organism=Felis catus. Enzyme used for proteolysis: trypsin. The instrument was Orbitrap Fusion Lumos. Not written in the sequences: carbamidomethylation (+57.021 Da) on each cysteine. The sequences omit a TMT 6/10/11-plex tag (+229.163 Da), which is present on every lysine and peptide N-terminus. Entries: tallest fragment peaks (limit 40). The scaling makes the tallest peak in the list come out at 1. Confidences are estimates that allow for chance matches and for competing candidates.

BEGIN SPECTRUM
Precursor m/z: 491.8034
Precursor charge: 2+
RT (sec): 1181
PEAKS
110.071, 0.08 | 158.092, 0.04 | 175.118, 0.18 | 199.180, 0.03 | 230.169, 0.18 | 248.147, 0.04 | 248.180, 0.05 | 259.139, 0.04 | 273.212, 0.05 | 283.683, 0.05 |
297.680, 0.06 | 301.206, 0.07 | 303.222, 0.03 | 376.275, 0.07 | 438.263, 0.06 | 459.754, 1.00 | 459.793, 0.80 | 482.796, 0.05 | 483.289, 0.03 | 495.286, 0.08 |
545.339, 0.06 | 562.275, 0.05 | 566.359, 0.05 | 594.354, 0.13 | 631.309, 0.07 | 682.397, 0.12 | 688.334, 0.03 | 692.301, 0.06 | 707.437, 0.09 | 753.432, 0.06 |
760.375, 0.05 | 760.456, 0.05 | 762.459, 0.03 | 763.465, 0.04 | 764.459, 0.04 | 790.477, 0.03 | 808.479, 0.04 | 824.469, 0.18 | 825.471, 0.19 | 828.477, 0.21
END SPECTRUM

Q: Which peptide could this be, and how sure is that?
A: AHGVLTR (0.99)

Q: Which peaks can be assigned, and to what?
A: 230.169 whole tag, 175.118 y1, 594.354 b4, 682.397 y6, 707.437 b5, 110.071 immonium H, 495.286 b3, 301.206 b1, 545.339 y5, 297.680 b4 2+, 438.263 b2, 482.796 parent-H2O 2+, 273.212 a1, 566.359 a4, 259.139 y2-NH3, 158.092 y1-NH3, 808.479 b6, 790.477 b6-H2O, 483.289 parent-NH3 2+

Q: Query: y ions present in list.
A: y1, y5 and y6.

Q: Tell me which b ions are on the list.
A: b1, b2, b3, b4, b5 and b6.

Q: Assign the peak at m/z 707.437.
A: m/z 707.437 is b5: the first 5 residues (AHGVL), charge 1+.